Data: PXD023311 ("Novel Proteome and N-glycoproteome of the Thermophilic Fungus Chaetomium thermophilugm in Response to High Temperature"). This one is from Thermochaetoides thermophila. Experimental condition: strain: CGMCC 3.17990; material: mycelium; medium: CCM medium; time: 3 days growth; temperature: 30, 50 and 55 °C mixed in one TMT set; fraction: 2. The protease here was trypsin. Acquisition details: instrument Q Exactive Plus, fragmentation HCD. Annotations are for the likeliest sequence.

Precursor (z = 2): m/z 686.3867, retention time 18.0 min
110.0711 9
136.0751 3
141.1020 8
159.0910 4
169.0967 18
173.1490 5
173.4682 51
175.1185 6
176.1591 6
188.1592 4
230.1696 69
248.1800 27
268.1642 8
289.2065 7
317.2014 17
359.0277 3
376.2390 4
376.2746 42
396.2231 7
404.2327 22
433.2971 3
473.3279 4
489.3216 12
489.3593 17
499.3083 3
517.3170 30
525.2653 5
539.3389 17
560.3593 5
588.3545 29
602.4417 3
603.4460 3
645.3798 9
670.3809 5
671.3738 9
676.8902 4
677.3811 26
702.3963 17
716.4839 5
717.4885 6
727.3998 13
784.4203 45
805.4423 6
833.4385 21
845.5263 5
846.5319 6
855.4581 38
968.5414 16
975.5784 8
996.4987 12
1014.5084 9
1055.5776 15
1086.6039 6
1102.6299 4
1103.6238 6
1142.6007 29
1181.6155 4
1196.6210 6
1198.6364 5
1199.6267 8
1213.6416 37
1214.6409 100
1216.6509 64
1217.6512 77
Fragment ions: y1 at 376.2746 | y2 at 539.3389 | y3 at 670.3809 | y4 at 727.3998 | y5 at 784.4203 | y6 at 855.4581 | y7 at 968.5414 | y8 at 1055.5776 | b1 at 317.2014 | b2 at 404.2327 | b3 at 517.3170 | b4 at 588.3545 | b5 at 645.3798 | b6 at 702.3963 | b7 at 833.4385 | b8 at 996.4987 | b3-H2O at 499.3083 | a1 at 289.2065 | a2 at 376.2390 | a3 at 489.3216 | a4 at 560.3593 | a7 at 805.4423 | parent-H2O++ at 677.3811 | Y immonium at 136.0751 | intact tag at 230.1696
Sequences that fit:
1. (tmt)-SSLAGGMYK(tmt) [99%]
Molecular formula: C55[13C]8H104N12[15N]2O17S | Error: -3.3 ppm | Matched intensity: 45% | Bond coverage: 8 of 8 | Protein match: FAD-binding domain-containing protein (CTHT_0033290, G0S5K6) | Residues: 111-119 | Measured neutral mass: 1370.759 Da